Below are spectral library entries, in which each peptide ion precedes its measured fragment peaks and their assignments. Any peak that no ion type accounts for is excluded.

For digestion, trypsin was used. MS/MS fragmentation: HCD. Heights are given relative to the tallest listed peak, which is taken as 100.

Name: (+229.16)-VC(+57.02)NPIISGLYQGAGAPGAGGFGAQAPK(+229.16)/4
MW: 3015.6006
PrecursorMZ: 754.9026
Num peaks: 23
120.080 34 immonium F
136.075 27 immonium Y
186.086 8 int(GAG)
226.117 8 int(GAP)
230.169 84 tag ion
237.167 9 y2²⁺
329.237 9 b1
363.719 8 y5-NH3²⁺
376.274 70 y1
473.326 100 y2
544.362 28 y3
603.308 66 b3
643.853 12 y12²⁺
672.420 11 y4
700.360 8 b4
726.428 13 y5-NH3
785.448 12 a5
800.477 12 y6
813.443 45 b5
926.527 21 b6
1013.559 8 b7
1070.578 27 b8
1183.663 16 b9
Confidence: 0.99

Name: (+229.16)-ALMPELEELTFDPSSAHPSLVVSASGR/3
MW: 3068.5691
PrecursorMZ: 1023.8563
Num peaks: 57
110.070 46 immonium H
120.080 9 immonium F
167.080 3 int(PS-H2O)
175.117 5 y1
185.090 6 int(PS)
215.137 5 int(LT)
227.101 9 int(PE)
230.169 12 tag ion
235.117 7 int(HP)
243.132 7 int(EL)
259.091 6 int(EE)
273.211 5 a1
280.164 3 int(PSL-H2O)
298.174 6 int(PSL)
301.205 18 b1
340.184 5 int(PEL)
343.159 3 int(PSSA)
364.148 3 int(TFD)
372.174 4 int(ELE)
386.215 3 y8-NH3²⁺
386.294 5 a2
397.242 6 int(PSLV)
414.288 32 b2
469.226 6 int(PELE)
477.238 8 y5
480.217 8 int(PSSAH)
517.333 6 a3
545.327 57 b3
546.296 4 y11-H2O²⁺
576.305 9 y6
598.267 6 int(PELEE)
675.373 8 y7
726.378 7 y15²⁺
743.427 5 a5
771.421 50 b5
788.456 5 y8
856.509 4 a6
875.487 11 y9
884.504 21 b6
954.529 7 y10-H2O
955.521 5 y10-NH3
972.538 100 y10
1013.545 21 b7
1109.597 13 y11
1114.592 4 a8
1142.587 25 b8
1180.634 5 y12
1255.670 7 b9
1267.665 4 y13
1338.707 4 b10-H2O
1354.696 5 y14
1356.716 4 b10
1433.737 4 y15-H2O
1434.731 4 y15-NH3
1451.748 30 y15
1566.772 3 y16
1618.809 7 b12
Confidence: 0.99

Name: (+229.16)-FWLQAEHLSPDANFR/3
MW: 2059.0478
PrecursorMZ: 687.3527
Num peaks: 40
110.070 100 immonium H
120.080 6 immonium F
158.091 4 y1-NH3
159.091 4 immonium W
175.118 10 y1
213.086 4 int(PD)
223.154 5 int(HL-CO)
230.169 24 tag ion
239.112 2 int(EH-CO)
249.097 4 int(EH-H2O)
251.149 5 int(HL)
267.107 4 int(EH)
284.122 3 int(PDA)
300.117 2 int(SPD)
305.159 4 y2-NH3
322.185 2 y2
349.241 5 a1
377.236 18 b1
398.165 3 int(PDAN)
419.201 2 y3-NH3
507.264 27 y4
535.319 6 a2
563.314 27 b2
571.299 4 b7²⁺
605.264 2 y5-NH3
622.289 4 y5
648.403 4 a3
676.397 28 b3
702.315 2 y6-NH3
719.342 15 y6
776.460 3 a4
789.343 2 y7-NH3
804.454 26 b4
806.373 25 y7
847.494 2 a5
875.491 17 b5
919.456 15 y8
976.538 5 a6
1004.532 23 b6
1056.513 5 y9
Confidence: 0.99

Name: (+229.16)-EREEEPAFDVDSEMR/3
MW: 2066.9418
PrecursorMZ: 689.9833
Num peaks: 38
112.086 10 immonium R-NH3
120.080 69 immonium F
141.101 15 int(PA-CO)
158.091 21 y1-NH3
169.096 19 int(PA)
175.118 65 y1
217.080 9 int(SE)
230.169 25 tag ion
258.159 15 b2²⁺
263.101 10 int(FD)
289.131 22 y2-NH3
306.157 79 y2
322.679 12 b3²⁺
359.211 9 b1
387.200 41 b4²⁺
431.191 17 int(PAFD)
451.722 44 b5²⁺
498.284 10 b2-NH3
500.247 53 b6²⁺
522.230 100 y4
535.766 31 b7²⁺
609.297 14 b8²⁺
627.325 28 b3-NH3
637.256 31 y5
644.345 9 b3
666.812 100 b9²⁺
736.323 63 y6
756.366 30 b4-NH3
773.859 33 b11²⁺
851.349 42 y7
874.439 14 a5
885.406 41 b5-NH3
902.433 23 b5
998.417 32 y8
1053.499 7 b7-NH3
1069.452 17 y9
1166.505 35 y10
1332.615 12 b9
Confidence: 0.99

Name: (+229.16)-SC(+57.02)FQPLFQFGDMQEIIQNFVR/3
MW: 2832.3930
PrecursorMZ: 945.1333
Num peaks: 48
120.080 56 immonium F
175.118 15 y1
183.148 15 int(PL-CO)
211.143 9 int(PL)
230.169 4 tag ion
242.148 2 int(IQ)
243.107 2 int(QN)
248.138 3 int(FQ-CO)
257.159 2 y2-NH3
258.107 5 int(QE)
260.105 3 int(MQ)
274.186 4 y2
276.133 10 int(FQ)
317.200 3 b1
320.122 6 int(FGD)
358.210 3 int(PLF)
389.147 3 int(MQE)
390.174 2 int(QNF)
421.253 4 y3
449.236 3 a2
477.230 24 b2
486.267 4 int(FQPL)
518.268 3 y4-NH3
535.295 9 y4
596.302 11 a3
624.297 26 b3
646.326 3 y5-NH3
663.352 14 y5
724.359 20 a4
752.353 100 b4
776.435 20 y6
849.405 6 b5
889.518 16 y7
934.494 11 a6
962.489 31 b6
1018.560 16 y8
1081.562 6 a7
1109.556 13 b7
1129.593 4 y9-NH3
1146.618 11 y9
1237.614 7 b8
1277.657 11 y10
1392.683 4 y11
1432.679 2 y12-NH3
1449.704 12 y12
1556.729 2 b11
1596.771 8 y13
1707.805 2 y14-NH3
Confidence: 0.99

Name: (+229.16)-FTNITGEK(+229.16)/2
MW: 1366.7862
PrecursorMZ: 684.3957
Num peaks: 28
120.080 4 immonium F
216.096 5 int(TN)
230.169 100 tag ion
349.242 16 a1
376.273 25 y1
377.236 23 b1
450.289 5 a2
478.283 12 b2
505.315 5 y2
562.336 22 y3
564.330 8 a3
574.316 4 b3-H2O
592.325 38 b3
645.372 2 y4-H2O
663.383 36 y4
675.392 2 precursor-H2O²⁺
675.885 5 precursor-NH3²⁺
677.414 18 a4
705.408 17 b4
776.465 10 y5
778.459 2 a5
806.455 9 b5
863.478 7 b6
873.480 2 y6-NH3
890.508 9 y6
964.523 3 a7
991.555 15 y7
992.513 8 b7
Confidence: 0.99